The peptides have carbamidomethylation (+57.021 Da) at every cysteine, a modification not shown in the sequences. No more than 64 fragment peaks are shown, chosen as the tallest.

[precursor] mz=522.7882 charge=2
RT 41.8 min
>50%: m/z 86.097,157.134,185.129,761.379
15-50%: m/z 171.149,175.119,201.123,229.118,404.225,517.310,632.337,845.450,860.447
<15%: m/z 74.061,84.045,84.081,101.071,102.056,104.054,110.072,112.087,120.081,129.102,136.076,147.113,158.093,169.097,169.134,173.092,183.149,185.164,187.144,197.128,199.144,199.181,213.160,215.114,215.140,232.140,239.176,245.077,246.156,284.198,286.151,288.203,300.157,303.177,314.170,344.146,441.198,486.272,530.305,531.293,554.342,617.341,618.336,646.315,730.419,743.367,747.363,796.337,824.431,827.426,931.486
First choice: ALVEDITAGR (prob. 99%)
Modified residues: none
Formula: C44H77N13O16
Monoisotopic mass: 1043.5611 Da
Share of listed intensity explained: 80%
Cleavages seen: 8 of 9
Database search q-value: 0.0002
Protein match: Molybdopterin oxidoreductase, iron-sulfur binding subunit (MXAN_6079, Q1CZF9)
Location: 448-457
Protein's organism: Myxococcus xanthus
Assignments:
* 175.119 = y1
* 232.140 = y2
* 303.177 = y3
* 404.225 = y4
* 517.310 = y5
* 632.337 = y6
* 761.379 = y7
* 860.447 = y8
* 185.129 = b2
* 284.198 = b3
* 158.093 = y1-NH3
* 215.114 = y2-NH3
* 286.151 = y3-NH3
* 743.367 = y7-H2O
* 157.134 = a2
* 173.092 = int. TA
* 185.164 = int. LV-CO
* 187.144 = int. IT-CO
* 197.128 = int. IT-H2O
* 201.123 = int. VE-CO
* 213.160 = int. LV
* 215.140 = int. IT
* 229.118 = int. VE
* 245.077 = int. ED
* 344.146 = int. VED
* 74.061 = imm. T
* 84.045 = imm. E-H2O
* 86.097 = imm. L/I
* 102.056 = imm. E
* 112.087 = imm. R-NH3

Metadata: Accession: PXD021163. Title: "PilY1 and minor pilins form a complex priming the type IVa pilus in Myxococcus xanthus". Sample source (organism): Myxococcus xanthus DK 1622. The sample: strain: DK1622 derivative. Proteins were proteolysed with trypsin. MS used: Q Exactive.